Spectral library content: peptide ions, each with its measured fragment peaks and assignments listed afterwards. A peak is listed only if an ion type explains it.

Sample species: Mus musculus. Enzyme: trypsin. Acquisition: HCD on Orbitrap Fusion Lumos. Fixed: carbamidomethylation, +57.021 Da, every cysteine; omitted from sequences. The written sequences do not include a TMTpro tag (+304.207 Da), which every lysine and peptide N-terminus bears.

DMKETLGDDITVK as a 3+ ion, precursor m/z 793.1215
305.215|35 "intact tag";
420.241|23 "b1";
445.194|8 "internal DDIT";
451.320|100 "y1";
550.388|22 "y2";
607.343|10 "b5 2+";
651.436|29 "y3";
663.883|9 "b6 2+";
664.387|9 "b6 2+ M+1";
764.523|21 "y4";
787.444|25 "precursor-NH3 3+";
807.420|39 "b9 2+";
863.960|13 "b10 2+";
879.545|9 "y5";
1051.597|13 "y7"
Estimated probability: 99%

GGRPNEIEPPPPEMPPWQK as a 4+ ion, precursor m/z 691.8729
104.053|7 "Imm-M";
159.092|9 "Imm-W";
195.113|6 "internal PP";
227.102|7 "internal EP";
256.144|7 "internal PW-CO";
284.140|8 "internal PW";
305.215|10 "intact tag";
324.155|7 "internal EPP";
421.208|11 "internal EPPP";
431.759|16 "y4 2+";
451.320|47 "y1";
458.254|6 "b6 2+";
480.286|100 "y5 2+";
509.252|6 "internal PPWQ";
514.795|8 "b7 2+";
518.261|13 "internal PPPPE";
562.351|10 "y2-NH3";
579.316|51 "b8 2+";
579.379|23 "y2";
627.842|70 "b9 2+";
676.369|29 "b10 2+";
724.895|12 "b11 2+";
765.458|13 "y3";
837.943|56 "b13 2+";
862.512|28 "y4";
903.463|9 "b14 2+";
903.966|12 "b14 2+ M+1";
959.563|13 "y5";
1129.630|8 "a8";
1157.623|34 "b8";
1254.675|6 "b9"
Estimated probability: 99%

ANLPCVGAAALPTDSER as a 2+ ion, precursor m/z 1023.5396
175.119|29 "y1";
217.080|32 "internal TD";
258.089|21 "internal PC";
305.214|23 "intact tag";
348.256|35 "a1";
357.159|21 "internal PCV";
376.252|26 "b1";
391.195|89 "y3";
490.295|100 "b2";
575.383|50 "a3";
603.379|62 "b3";
704.319|23 "y6";
817.408|23 "y7";
860.459|25 "b5";
1087.529|45 "y11";
1443.686|77 "y14";
1670.808|29 "y16"
Estimated probability: 99%